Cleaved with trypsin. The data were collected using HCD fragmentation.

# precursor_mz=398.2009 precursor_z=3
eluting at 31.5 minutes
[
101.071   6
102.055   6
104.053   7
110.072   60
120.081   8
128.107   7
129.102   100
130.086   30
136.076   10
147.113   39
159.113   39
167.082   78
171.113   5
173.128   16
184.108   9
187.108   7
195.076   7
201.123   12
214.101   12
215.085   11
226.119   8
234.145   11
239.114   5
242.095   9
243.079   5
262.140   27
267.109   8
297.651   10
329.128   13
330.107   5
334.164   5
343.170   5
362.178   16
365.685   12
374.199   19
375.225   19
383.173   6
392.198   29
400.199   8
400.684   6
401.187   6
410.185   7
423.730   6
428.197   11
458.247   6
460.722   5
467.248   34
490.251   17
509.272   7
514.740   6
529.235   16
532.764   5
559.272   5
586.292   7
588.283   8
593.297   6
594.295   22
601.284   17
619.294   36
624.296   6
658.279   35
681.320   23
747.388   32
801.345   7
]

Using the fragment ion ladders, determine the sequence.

The uncharged mass of the precursor at m/z 398.2009 (3+) is 1191.581 Da.

From the C-terminus, the y series, with water plus one proton (19.018) as its origin:
y1 147.113: +128.095 = K
y2 262.140: +115.027 = D
y3 375.225: +113.085 = L/I
y4 490.251: +115.026 = D
y5 619.294: +129.043 = E
y6 747.388: +128.094 = K
From the final y ion to the full peptide (MH+): 445.20 = an unresolved gap

Putting the steps together: [445.20]KEDLDK. This is not a full sequence. Leu and Ile weigh the same, so both are written L.

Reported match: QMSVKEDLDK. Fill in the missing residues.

The gap of 445.20 is QMSV, calculated 445.200.
The whole peptide comes to 1191.581 Da, against 1191.581 measured.

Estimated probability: 0.99
Assignments:
101.07 a1
102.06 immonium E
104.05 immonium M
129.10 y1-H2O
130.09 y1-NH3
147.11 y1
242.10 b2-H2O
243.08 b2-NH3
262.14 y2
329.13 b3-H2O
343.17 b6-H2O²⁺
365.69 y6-NH3²⁺
374.20 y6²⁺
375.23 y3
392.20 p-H2O³⁺
400.68 b7-H2O²⁺
401.19 b7-H2O²⁺ 13C
423.73 y7²⁺
428.20 b4-H2O
458.25 y8-H2O²⁺
467.25 y8²⁺
490.25 y4
514.74 b9-H2O²⁺
532.76 y9²⁺
601.28 y5-H2O
619.29 y5
747.39 y6
801.35 b7-NH3